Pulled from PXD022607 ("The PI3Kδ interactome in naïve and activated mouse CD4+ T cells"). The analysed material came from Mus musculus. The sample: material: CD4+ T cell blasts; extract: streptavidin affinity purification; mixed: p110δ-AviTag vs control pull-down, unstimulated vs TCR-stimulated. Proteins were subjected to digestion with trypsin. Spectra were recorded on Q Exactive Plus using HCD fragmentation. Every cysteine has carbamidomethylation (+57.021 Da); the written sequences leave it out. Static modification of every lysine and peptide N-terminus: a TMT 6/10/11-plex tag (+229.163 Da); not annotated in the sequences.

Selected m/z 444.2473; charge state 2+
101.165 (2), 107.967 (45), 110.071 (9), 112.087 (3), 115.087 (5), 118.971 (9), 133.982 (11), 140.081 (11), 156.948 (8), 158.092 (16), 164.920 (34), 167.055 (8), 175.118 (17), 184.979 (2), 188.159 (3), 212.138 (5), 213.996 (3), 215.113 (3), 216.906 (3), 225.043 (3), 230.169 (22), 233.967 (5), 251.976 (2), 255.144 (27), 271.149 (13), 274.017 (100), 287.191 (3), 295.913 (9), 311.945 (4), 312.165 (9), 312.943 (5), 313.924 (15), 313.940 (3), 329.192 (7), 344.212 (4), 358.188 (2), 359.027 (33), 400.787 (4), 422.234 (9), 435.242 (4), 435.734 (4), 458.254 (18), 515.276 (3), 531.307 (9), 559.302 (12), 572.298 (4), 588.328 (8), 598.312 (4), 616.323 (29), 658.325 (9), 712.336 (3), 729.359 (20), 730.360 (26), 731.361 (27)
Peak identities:
m/z 175.12: y1+ +R
m/z 329.19: y3+ +GP
m/z 287.19: b1+ +G
m/z 344.21: b2+ +G
m/z 458.25: b3+ +N
m/z 559.30: b4+ +T
m/z 616.32: b5+ +G
m/z 158.09: y1-NH3+
m/z 255.14: y2-NH3+
m/z 312.17: y3-NH3+
m/z 598.31: b5-H2O+
m/z 531.31: a4+
m/z 588.33: a5+
m/z 435.24: precursor-H2O++
m/z 435.73: precursor-NH3++
m/z 112.09: Imm-R-NH3
m/z 230.17: tag ion
Suggested sequence: GGNTGPR (confident)
Monoisotopic mass: 886.4824 Da | Explained intensity: 30% | Cleavages seen: 6 of 6 | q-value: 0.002 | Source protein: Zinc transporter SLC39A7 (Slc39a7, Q31125) | Observed mass: 886.480 Da